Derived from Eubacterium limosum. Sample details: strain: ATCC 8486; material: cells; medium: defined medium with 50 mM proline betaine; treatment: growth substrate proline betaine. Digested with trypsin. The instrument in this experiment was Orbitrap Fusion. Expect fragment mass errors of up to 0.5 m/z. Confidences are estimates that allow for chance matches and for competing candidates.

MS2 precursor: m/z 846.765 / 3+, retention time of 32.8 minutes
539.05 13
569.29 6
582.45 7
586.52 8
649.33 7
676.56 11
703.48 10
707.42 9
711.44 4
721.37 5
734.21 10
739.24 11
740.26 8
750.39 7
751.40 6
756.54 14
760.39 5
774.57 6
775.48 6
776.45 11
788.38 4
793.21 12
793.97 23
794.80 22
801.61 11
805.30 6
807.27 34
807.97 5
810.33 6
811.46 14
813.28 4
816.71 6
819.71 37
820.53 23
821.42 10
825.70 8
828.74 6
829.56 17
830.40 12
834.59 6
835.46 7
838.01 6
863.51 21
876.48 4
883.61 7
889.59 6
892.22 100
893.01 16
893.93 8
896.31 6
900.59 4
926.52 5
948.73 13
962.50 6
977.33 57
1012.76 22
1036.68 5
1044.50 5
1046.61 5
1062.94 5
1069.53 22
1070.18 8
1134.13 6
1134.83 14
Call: ASIENAGIGIFNGMSPEVHPTALGR, almost certain, 99%
Chemical formula: C110H176N32O35S
Calculated monoisotopic mass: 2537.2697 Da
Explained intensity: 41%
Backbone bonds with an ion: 10 of 24
Observed mass: 2537.273 Da
Residues the ladder does not order: A1-I3, F11-N12, G13-S15, P16-R25
Explained peaks:
892.22 y_17 2+
977.33 y_19 2+
807.27 y_15 2+
1012.76 y_20 2+
1069.53 y_21 2+
863.51 y_16 2+
756.54 b_8 or y_22 3+
948.73 y_18 2+
539.05 y_10 2+
676.56 y_13 2+
569.29 b_6-NH3
1134.13 y_22 2+
926.52 b_10
813.28 b_9